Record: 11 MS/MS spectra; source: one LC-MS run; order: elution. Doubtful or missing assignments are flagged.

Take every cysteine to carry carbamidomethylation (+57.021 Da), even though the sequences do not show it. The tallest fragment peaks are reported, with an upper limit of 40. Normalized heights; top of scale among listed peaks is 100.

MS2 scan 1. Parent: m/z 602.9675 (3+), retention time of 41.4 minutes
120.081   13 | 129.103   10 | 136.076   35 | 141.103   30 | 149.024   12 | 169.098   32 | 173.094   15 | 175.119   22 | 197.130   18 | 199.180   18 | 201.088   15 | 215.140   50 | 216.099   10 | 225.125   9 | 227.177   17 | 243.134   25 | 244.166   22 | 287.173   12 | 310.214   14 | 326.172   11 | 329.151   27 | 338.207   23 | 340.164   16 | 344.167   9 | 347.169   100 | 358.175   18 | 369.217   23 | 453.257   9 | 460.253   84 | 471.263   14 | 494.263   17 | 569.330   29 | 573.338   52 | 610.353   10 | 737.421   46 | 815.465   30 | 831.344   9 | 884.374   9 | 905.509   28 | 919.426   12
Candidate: ATEGASGAADAPAPAPVEPK 90%
Calculated mass: 1805.8796 Da
Bonds covered: 6 of 19
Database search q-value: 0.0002
Assigned peaks: y1-H2O at 129.10; b2 at 173.09; y2 at 244.17; y7++ at 369.22; y9++ at 453.26; y5 at 569.33; y7 at 737.42; b10 at 831.34; b11-H2O at 884.37; y9 at 905.51

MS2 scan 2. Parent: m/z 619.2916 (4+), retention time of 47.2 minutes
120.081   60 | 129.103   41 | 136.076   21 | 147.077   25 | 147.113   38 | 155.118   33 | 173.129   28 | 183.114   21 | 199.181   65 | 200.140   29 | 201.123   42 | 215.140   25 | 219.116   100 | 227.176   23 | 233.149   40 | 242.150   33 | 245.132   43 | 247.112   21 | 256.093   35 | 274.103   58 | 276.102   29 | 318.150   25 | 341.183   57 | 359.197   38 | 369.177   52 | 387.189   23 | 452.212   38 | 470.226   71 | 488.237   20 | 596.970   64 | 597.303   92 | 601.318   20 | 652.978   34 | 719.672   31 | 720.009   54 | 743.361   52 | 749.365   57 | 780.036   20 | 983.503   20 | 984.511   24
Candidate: M[Oxidation]VASITEADQDDDDRAPLRPSR 35%; else STGEGDANRAEQWTNGHKGTSAAK at M+1 10%; else something unlisted 55%
Assigned peaks for the leading candidate: b2-CH4SO at 183.11; a2 at 219.12; b2 at 247.11; b3 at 318.15; b4-CH4SO at 341.18; y3 at 359.20; y17+++ at 652.98; y19+++ at 719.67; y19+++ 13C at 720.01; y20+++ at 743.36

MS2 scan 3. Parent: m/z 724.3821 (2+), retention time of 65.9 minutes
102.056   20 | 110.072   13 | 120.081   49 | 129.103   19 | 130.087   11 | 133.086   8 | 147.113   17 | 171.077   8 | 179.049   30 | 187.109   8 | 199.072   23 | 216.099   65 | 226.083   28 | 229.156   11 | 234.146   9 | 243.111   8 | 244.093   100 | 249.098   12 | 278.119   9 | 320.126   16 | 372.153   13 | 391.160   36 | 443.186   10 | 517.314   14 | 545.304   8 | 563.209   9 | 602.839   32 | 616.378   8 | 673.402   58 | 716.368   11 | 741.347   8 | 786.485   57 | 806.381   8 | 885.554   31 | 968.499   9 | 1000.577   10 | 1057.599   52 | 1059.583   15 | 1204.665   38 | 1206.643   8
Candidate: NEFGDVIGVRVDK 99%
Calculated mass: 1446.7467 Da
Bonds covered: 9 of 12
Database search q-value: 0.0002
Assigned peaks: imm E at 102.06; imm F at 120.08; y1-H2O at 129.10; y1-NH3 at 130.09; y1 at 147.11; a2 at 216.10; b2-H2O at 226.08; b2 at 244.09; internal-FGD at 320.13; b3 at 391.16; y4 at 517.31; b5 at 563.21; y11++ at 602.84; y5 at 616.38; y6 at 673.40; y7 at 786.49; y8 at 885.55; y9 at 1000.58; y10 at 1057.60; y11 at 1204.67

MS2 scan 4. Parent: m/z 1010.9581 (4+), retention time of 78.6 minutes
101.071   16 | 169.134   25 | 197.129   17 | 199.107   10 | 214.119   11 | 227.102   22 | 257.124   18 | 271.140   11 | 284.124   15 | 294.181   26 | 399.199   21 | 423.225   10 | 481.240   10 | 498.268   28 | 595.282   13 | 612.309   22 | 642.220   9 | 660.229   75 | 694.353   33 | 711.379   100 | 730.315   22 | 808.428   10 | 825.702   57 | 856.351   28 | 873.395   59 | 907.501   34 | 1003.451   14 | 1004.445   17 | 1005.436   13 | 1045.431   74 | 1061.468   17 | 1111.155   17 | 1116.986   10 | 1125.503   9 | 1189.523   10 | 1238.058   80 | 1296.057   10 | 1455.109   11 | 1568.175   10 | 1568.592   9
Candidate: AAQQVNVPVPEGCTDPGAQNFDPTARSDDGTCVYEFK 90%
Calculated mass: 4039.7953 Da
Bonds covered: 16 of 36
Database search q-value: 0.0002
Assigned peaks: imm Q at 101.07; internal-VP-CO at 169.13; internal-VP at 197.13; internal-PT at 199.11; internal-VN at 214.12; internal-PE at 227.10; internal-QQ at 257.12; b3 at 271.14; internal-PEG at 284.12; y2 at 294.18; b4 at 399.20; y3 at 423.23; b5-NH3 at 481.24; b5 at 498.27; b6-NH3 at 595.28; b6 at 612.31; internal-PEGCTD at 660.23; b7-NH3 at 694.35; b7 at 711.38; y12-NH3++ at 730.32; b8 at 808.43; y22+++ at 825.70; y15++ at 873.40; b9 at 907.50; y8 at 1003.45; y17++ at 1004.45; y18++ at 1061.47; y19-NH3++ at 1116.99; y19++ at 1125.50; y21++ at 1189.52; y22++ at 1238.06

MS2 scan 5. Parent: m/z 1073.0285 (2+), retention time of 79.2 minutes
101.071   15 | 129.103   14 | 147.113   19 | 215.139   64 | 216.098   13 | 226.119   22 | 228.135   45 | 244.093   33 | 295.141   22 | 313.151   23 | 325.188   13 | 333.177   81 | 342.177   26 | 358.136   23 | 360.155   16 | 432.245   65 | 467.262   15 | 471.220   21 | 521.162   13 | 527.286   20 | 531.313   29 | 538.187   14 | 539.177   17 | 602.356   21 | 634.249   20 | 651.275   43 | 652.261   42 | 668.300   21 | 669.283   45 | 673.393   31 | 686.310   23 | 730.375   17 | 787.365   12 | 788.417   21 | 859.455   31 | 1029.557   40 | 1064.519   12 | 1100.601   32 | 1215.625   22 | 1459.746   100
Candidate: LNNEGGTPFDAGLADAAVVGEK 99%
Calculated mass: 2144.0386 Da
Bonds covered: 15 of 21
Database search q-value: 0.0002
Assigned peaks: y1-H2O at 129.10; y1 at 147.11; internal-GGT at 216.10; b2 at 228.14; internal-NE at 244.09; internal-GGTP at 313.15; y3 at 333.18; b3 at 342.18; internal-NNE at 358.14; internal-PFD at 360.16; y4 at 432.25; b4 at 471.22; y5 at 531.31; y6 at 602.36; b7-H2O at 668.30; b7-NH3 at 669.28; y7 at 673.39; b7 at 686.31; y15++ at 730.38; y8 at 788.42; y9 at 859.46; y11 at 1029.56; precursor-NH3++ at 1064.52; y12 at 1100.60; y13 at 1215.63; y15 at 1459.75

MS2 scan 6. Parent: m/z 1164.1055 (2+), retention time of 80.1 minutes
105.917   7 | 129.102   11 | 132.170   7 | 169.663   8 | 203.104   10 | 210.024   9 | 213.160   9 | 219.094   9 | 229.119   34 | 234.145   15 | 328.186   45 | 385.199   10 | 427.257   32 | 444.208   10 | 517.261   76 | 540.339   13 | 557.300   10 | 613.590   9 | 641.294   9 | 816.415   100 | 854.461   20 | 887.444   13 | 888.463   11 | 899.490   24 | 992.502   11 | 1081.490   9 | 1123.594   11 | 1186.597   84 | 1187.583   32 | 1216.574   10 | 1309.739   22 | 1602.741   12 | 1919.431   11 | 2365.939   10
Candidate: DLVVLGGAESSLPTTAPTTPGESK 90%
Calculated mass: 2326.1904 Da
Bonds covered: 10 of 23
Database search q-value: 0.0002
Assigned peaks: y1-H2O at 129.10; internal-TT at 203.10; internal-LV at 213.16; b2 at 229.12; y2 at 234.15; b3 at 328.19; b4 at 427.26; y5 at 517.26; b5 at 540.34; y8 at 816.42; b9 at 854.46; y9 at 887.44; b12-H2O at 1123.59; y12 at 1186.60

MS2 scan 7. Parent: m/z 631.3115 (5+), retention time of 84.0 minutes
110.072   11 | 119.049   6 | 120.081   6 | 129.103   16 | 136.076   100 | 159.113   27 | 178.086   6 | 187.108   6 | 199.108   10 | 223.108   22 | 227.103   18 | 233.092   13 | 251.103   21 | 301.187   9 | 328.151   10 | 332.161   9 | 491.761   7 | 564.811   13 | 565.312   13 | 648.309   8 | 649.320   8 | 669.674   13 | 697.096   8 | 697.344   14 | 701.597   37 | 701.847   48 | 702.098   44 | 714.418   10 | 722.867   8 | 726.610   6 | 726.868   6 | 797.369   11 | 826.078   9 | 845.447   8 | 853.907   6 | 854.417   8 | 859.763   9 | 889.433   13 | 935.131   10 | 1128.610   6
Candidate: YSVPETPKEDTKAFDFISDHMSNVLGPK 90%
Calculated mass: 3151.5172 Da
Bonds covered: 12 of 27
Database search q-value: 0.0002
Assigned peaks: imm H at 110.07; imm F at 120.08; y1-H2O at 129.10; imm Y at 136.08; internal-SV-CO at 159.11; internal-SV at 187.11; internal-TP at 199.11; a2 at 223.11; internal-PE at 227.10; b2-H2O at 233.09; b2 at 251.10; y3 at 301.19; internal-PET at 328.15; b3-H2O at 332.16; y9++ at 491.76; y18+++ at 669.67; y7 at 714.42; y13++ at 722.87; y22+++ at 826.08; y8 at 845.45; y15++ at 853.91; y23+++ at 859.76; y16++ at 889.43; y25+++ at 935.13

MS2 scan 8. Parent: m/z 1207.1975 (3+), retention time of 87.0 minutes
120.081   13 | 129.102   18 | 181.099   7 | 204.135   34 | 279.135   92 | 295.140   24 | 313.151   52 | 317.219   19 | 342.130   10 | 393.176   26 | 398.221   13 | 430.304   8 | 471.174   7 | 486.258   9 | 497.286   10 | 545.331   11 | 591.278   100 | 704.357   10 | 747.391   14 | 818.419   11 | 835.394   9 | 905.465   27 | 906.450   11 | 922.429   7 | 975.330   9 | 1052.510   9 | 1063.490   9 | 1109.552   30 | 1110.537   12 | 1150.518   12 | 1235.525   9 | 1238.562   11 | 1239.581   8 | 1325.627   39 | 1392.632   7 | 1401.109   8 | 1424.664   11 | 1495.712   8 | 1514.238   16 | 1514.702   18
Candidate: EVKEDLFMASPEDEGSCAEAVSEGFSASDDILGK 90%
Calculated mass: 3618.5866 Da
Bonds covered: 11 of 33
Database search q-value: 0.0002
Assigned peaks: imm F at 120.08; y1-H2O at 129.10; y2 at 204.14; y3 at 317.22; internal-PED at 342.13; internal-FSAS at 393.18; y4 at 430.30; internal-PEDE at 471.17; b4 at 486.26; y5 at 545.33; y7 at 747.39; y8 at 818.42; y9 at 905.47; y11 at 1109.55; y24++ at 1235.53; y13 at 1325.63

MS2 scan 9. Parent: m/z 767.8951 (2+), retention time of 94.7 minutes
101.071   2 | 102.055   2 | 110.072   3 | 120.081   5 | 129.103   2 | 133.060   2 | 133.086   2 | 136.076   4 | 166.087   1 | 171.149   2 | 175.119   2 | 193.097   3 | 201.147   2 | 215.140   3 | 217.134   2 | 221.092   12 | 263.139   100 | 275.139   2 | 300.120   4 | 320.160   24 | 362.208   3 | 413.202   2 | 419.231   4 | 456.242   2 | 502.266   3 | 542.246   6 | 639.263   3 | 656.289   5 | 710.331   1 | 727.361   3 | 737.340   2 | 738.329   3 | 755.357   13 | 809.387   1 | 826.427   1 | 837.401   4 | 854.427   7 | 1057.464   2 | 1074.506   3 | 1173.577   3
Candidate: GYVVPSDLENVVPF 99%
Calculated mass: 1533.7715 Da
Bonds covered: 7 of 13
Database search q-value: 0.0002
Assigned peaks: imm E at 102.06; imm F at 120.08; imm Y at 136.08; y1 at 166.09; a2 at 193.10; b2 at 221.09; y2 at 263.14; internal-PSD at 300.12; b3 at 320.16; y3 at 362.21; internal-PSDL at 413.20; b4 at 419.23; internal-LENV at 456.24; internal-PSDLE at 542.25; internal-PSDLEN at 656.29; b10 at 1074.51; b11 at 1173.58

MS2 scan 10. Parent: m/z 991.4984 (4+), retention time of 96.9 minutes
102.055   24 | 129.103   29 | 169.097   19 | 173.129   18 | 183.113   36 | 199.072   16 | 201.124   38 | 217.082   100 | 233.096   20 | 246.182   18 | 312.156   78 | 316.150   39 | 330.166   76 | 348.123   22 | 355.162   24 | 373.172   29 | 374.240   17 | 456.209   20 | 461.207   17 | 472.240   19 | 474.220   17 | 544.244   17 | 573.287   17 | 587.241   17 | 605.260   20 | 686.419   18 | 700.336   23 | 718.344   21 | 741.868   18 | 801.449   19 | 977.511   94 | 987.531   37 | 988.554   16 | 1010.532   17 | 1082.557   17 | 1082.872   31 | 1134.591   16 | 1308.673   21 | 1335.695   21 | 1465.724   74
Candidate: LSEMTGVSEVPAFSSDAHADLEKIISNFSVDQALQVK 90%
Calculated mass: 3961.9619 Da
Bonds covered: 12 of 36
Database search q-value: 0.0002
Assigned peaks: imm E at 102.06; y1-H2O at 129.10; internal-PA at 169.10; a2 at 173.13; b2-H2O at 183.11; internal-SE-H2O at 199.07; b2 at 201.12; internal-SE at 217.08; internal-MT at 233.10; y2 at 246.18; b3-H2O at 312.16; internal-VSE at 316.15; b3 at 330.17; internal-SEM at 348.12; internal-GVSE at 373.17; y3 at 374.24; b4 at 461.21; b5-H2O at 544.24; internal-PAFSSD at 605.26; y6 at 686.42; b7-H2O at 700.34; b7 at 718.34; y7 at 801.45; y27+++ at 977.51; y28+++ at 1010.53; y30+++ at 1082.56; y32+++ at 1134.59; y12 at 1335.70

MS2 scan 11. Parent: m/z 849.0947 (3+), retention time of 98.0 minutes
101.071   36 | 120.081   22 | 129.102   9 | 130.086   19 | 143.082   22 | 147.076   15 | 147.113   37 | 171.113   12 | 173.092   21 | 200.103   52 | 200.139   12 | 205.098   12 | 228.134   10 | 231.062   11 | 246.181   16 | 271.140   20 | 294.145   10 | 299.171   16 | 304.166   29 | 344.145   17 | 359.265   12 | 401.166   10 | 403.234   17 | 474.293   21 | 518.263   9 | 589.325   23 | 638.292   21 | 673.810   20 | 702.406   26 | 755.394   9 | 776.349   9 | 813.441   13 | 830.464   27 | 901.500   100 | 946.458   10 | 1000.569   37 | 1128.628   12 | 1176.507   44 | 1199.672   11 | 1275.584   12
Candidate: FGVVDEEGLDDVAAQVAQLDDLVK 99%
Calculated mass: 2544.2595 Da
Bonds covered: 19 of 23
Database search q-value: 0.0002
Assigned peaks: imm Q at 101.07; imm F at 120.08; y1-H2O at 129.10; y1-NH3 at 130.09; internal-AA at 143.08; y1 at 147.11; internal-GL at 171.11; internal-AQ at 200.10; internal-QV-CO at 200.14; b2 at 205.10; internal-QV at 228.13; internal-DD at 231.06; y2 at 246.18; internal-AAQ at 271.14; internal-AQV at 299.17; b3 at 304.17; internal-VDE at 344.15; y3 at 359.27; internal-GLDD at 401.17; b4 at 403.23; y4 at 474.29; b5 at 518.26; y5 at 589.33; y6 at 702.41; b7 at 776.35; y7-NH3 at 813.44; y7 at 830.46; y8 at 901.50; b9 at 946.46; y9 at 1000.57; y10 at 1128.63; b11 at 1176.51; y11 at 1199.67; b12 at 1275.58

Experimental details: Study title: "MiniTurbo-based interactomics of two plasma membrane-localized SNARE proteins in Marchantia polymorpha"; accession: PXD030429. organism=Marchantia polymorpha. The digest was prepared with trypsin. Setup: Q Exactive, HCD.